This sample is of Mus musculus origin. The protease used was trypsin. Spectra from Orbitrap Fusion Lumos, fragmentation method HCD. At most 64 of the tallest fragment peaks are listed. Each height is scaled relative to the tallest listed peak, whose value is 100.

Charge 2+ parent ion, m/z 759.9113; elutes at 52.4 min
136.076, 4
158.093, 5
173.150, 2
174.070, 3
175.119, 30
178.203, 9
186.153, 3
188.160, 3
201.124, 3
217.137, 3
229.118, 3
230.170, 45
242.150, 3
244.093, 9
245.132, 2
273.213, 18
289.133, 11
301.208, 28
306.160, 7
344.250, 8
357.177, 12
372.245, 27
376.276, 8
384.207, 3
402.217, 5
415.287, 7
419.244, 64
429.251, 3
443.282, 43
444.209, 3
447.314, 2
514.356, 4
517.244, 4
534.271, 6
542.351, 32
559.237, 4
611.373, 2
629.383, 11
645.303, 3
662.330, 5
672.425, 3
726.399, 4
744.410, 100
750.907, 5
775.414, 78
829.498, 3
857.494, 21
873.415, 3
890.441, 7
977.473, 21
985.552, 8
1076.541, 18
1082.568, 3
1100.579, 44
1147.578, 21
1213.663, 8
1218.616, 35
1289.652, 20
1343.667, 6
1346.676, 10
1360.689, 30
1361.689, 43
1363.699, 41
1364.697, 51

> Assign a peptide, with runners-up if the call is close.
(+229.16)-AAAVSDIQDLMR
Match confidence: secure, 99%

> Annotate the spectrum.
744.41 b6, 775.41 y6, 419.24 y3, 230.17 cleaved tag, 1100.58 b9, 443.28 b3, 1218.62 y11, 542.35 b4, 175.12 y1, 301.21 b1, 372.25 b2, 977.47 y8, 857.49 b7, 1147.58 y10, 273.21 a1, 1076.54 y9, 357.18 internal-DIQ, 629.38 b5, 289.13 y2-NH3, 244.09 internal-QD, 985.55 b8, 344.25 a2, 1213.66 b10, 890.44 y7, 306.16 y2, 415.29 a3, 534.27 y4, 662.33 y5, 158.09 y1-NH3, 402.22 y3-NH3, 750.91 p-H2O++, 517.24 y4-NH3, 514.36 a4, 726.40 b6-H2O, 217.14 internal-LM-CO, 242.15 internal-IQ, 201.12 internal-DI-CO, 645.30 y5-NH3, 873.42 y7-NH3, 229.12 internal-DI, 1082.57 b9-H2O, 444.21 internal-SDIQ, 829.50 a7, 611.37 b5-H2O, 245.13 internal-LM

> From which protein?
26S proteasome non-ATPase regulatory subunit 9 (Psmd9, Q9CR00), residues 17 to 28.

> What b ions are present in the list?
b1, b2, b3, b4, b5, b6, b7, b8, b9 and b10.